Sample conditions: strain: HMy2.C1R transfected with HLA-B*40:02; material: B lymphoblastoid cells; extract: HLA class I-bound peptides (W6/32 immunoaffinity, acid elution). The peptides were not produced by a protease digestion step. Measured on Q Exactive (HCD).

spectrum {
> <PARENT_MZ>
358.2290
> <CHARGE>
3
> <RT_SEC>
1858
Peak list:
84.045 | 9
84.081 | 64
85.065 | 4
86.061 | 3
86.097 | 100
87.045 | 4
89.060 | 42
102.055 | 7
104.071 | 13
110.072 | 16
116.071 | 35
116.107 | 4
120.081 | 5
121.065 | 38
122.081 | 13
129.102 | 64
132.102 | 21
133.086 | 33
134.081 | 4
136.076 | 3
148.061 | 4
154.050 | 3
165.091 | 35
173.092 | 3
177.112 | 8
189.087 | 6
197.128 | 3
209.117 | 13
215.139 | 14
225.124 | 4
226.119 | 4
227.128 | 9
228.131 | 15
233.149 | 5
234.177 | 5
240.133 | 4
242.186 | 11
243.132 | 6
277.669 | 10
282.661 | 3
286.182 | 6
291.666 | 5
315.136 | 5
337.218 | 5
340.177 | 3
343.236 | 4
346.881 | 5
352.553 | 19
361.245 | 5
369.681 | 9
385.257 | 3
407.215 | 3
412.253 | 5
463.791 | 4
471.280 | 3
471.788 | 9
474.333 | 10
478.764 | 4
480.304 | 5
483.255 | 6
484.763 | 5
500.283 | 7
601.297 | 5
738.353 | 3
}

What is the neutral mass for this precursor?
1071.665 Da, from (m/z − 1.00728) × 3.

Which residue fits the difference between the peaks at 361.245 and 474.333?
A gap of 113.088 fits leucine or isoleucine (L/I), residue mass 113.084.

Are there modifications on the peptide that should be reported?
No, none to report.

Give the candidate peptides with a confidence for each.
KENKVLKTL [99%]

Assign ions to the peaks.
132.102 [y1] | 233.149 [y2] | 361.245 [y3] | 474.333 [y4] | 500.283 [b4] | 215.139 [y2-H2O] | 343.236 [y3-H2O] | 463.791 [y8-H2O++] | 240.133 [b2-H2O] | 121.065 [b2-NH3++] | 483.255 [b4-NH3] | 291.666 [b5-NH3++] | 412.253 [b7-NH3++] | 352.553 [precursor-NH3+++] | 84.045 [E-H2O immonium] | 84.081 [K-NH3 immonium] | 86.097 [L/I immonium] | 102.055 [E immonium]

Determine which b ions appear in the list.
b4.